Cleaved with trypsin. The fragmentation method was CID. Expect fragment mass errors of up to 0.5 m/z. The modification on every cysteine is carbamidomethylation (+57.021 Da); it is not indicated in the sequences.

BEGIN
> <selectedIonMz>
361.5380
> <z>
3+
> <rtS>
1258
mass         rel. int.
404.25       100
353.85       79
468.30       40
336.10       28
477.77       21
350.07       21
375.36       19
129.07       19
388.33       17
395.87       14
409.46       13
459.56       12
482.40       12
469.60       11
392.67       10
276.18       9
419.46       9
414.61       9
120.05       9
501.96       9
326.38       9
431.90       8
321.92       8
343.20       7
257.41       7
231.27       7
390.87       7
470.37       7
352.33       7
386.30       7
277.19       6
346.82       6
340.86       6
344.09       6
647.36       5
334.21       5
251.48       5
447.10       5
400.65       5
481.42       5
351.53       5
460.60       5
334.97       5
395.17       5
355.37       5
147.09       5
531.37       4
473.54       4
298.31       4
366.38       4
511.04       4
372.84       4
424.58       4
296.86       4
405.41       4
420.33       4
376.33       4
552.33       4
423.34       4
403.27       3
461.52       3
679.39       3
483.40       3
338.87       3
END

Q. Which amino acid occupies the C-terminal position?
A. That is lysine (K).

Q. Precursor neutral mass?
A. First m/z − 1.00728, then × 3: 1081.592 Da.

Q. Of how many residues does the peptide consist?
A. 8 residues.

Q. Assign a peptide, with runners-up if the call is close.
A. FKFEQQKK, probability 99%

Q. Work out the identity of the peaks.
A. 120.05 is imm. F, 129.07 is y1-H2O, 147.09 is y1, 276.18 is b2, 403.27 is y3, 404.25 is y6(2+), 423.34 is b3, 468.30 is y7(2+), 531.37 is y4, 552.33 is b4